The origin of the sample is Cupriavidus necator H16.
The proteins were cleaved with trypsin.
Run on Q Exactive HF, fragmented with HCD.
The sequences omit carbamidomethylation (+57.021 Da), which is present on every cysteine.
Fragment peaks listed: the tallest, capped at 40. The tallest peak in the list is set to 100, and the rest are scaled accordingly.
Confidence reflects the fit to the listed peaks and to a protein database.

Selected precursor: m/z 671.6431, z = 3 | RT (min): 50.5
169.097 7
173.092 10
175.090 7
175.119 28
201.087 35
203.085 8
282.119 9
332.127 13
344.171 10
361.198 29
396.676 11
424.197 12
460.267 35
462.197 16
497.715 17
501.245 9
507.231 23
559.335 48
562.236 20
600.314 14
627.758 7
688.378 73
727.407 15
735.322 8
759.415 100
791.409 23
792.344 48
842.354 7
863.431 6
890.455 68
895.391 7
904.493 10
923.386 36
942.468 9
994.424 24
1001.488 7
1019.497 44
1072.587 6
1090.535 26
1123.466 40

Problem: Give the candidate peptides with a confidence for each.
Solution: SGHPGAPMGMAEMAEVVWR
Chance of being right: 99%
Also possible: -

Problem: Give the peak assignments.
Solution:
m/z 169.10: internal AP
m/z 173.09: internal AE-CO
m/z 175.09: internal MA-CO
m/z 175.12: y1
m/z 201.09: internal AE
m/z 203.09: internal MA
m/z 282.12: b3
m/z 332.13: internal MAE
m/z 344.17: y2-NH3
m/z 361.20: y2
m/z 396.68: b9²⁺
m/z 460.27: y3
m/z 462.20: b10²⁺
m/z 497.72: b11²⁺
m/z 501.25: y8-H2O²⁺
m/z 507.23: b6
m/z 559.34: y4
m/z 562.24: b12²⁺
m/z 627.76: b13²⁺
m/z 688.38: y5
m/z 735.32: b8
m/z 759.42: y6
m/z 792.34: b9
m/z 890.46: y7
m/z 895.39: a10
m/z 923.39: b10
m/z 994.42: b11
m/z 1001.49: y8-H2O
m/z 1019.50: y8
m/z 1090.54: y9
m/z 1123.47: b12

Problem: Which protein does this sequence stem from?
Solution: Transketolase, plasmid (cbbTP, P21726), residues 30 to 48.

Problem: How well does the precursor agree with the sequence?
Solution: We calculate m/z 671.6428, so the error is +0.4 ppm.

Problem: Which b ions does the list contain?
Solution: b3, b6, b8, b9, b10, b11, b12 and b13.

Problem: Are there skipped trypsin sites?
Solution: It has none.